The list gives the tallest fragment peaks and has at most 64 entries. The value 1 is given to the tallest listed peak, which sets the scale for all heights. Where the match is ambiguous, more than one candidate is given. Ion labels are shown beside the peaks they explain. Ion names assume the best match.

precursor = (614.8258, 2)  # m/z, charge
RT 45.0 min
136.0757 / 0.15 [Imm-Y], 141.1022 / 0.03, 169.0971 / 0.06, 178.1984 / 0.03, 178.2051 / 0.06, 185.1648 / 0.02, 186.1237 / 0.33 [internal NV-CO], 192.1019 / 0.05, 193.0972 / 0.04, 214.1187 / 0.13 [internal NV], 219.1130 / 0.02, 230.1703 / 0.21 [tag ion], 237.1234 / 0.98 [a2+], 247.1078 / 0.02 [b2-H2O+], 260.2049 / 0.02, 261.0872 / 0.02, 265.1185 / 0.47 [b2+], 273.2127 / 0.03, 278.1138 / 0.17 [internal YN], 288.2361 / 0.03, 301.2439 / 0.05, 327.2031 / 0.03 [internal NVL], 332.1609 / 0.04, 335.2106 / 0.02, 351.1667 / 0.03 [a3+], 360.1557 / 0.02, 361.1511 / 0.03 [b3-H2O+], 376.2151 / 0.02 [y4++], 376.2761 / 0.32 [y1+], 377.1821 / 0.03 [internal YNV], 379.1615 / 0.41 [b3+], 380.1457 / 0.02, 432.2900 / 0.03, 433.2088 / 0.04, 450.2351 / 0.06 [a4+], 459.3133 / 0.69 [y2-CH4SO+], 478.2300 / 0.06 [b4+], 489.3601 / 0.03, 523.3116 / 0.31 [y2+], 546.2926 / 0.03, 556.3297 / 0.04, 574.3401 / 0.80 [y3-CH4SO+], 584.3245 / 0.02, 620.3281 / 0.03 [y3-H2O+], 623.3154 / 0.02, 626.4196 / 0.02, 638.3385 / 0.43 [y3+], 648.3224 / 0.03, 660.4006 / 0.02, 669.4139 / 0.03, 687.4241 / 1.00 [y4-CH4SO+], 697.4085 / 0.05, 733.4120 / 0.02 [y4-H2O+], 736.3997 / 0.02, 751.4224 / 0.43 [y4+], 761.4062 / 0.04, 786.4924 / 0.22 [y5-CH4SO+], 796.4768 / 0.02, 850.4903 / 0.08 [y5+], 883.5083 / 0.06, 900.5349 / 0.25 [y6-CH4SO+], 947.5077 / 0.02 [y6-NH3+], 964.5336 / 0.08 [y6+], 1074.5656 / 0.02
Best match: TYNVLDM[Oxidation]K[TMT6plex] [0.99]
Modified residues: oxidation on M7 and a TMT 6/10/11-plex tag on K8; Elemental formula: C51[13C]4H90N11[15N]O17S; Theoretical neutral mass: 1227.6372 Da; Explained intensity: 88%

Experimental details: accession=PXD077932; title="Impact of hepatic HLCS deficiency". Species sampled: Mus musculus. Sample details: run type: fraction series; material: liver; genotype: Hlcs floxed; time: 24 h fasted; tmt mix: eGFP-injected control and iCre-injected Hlcs liver knockout; fraction: 19. Proteins were proteolysed with trypsin. How were the spectra acquired? On Orbitrap Fusion Lumos, using HCD.